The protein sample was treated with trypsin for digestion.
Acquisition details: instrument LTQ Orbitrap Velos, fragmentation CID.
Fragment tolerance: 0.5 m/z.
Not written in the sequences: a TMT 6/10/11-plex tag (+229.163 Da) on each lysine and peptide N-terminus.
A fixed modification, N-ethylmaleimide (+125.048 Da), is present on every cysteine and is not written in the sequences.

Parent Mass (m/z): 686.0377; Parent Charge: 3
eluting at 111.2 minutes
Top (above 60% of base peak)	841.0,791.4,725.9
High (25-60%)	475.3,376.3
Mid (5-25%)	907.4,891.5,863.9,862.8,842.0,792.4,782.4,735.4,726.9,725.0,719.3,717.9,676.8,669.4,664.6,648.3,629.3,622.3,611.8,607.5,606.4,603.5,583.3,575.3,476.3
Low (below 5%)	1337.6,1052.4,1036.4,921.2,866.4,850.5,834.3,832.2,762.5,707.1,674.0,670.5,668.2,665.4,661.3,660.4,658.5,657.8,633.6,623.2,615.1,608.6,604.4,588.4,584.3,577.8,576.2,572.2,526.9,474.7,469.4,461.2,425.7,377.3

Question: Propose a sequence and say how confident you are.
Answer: TAM(+15.99)SVMADLGDLMVK
Probability correct: 95%

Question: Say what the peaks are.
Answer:
376.3	y1
377.3	y1 13C
469.4	b7²⁺
475.3	y2
476.3	y2 13C
526.9	b8²⁺
583.3	b9²⁺
588.4	y3-H2O
606.4	y3
607.5	y3 13C
611.8	b10²⁺
661.3	y10²⁺
669.4	b11²⁺
719.3	y4
725.9	b12²⁺
735.4	b5
782.4	b13-H2O²⁺
791.4	b13²⁺
841.0	b14²⁺
866.4	b6
891.5	y6
1052.4	b8
1337.6	b11

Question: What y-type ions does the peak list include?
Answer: y1, y2, y3, y4, y6 and y10.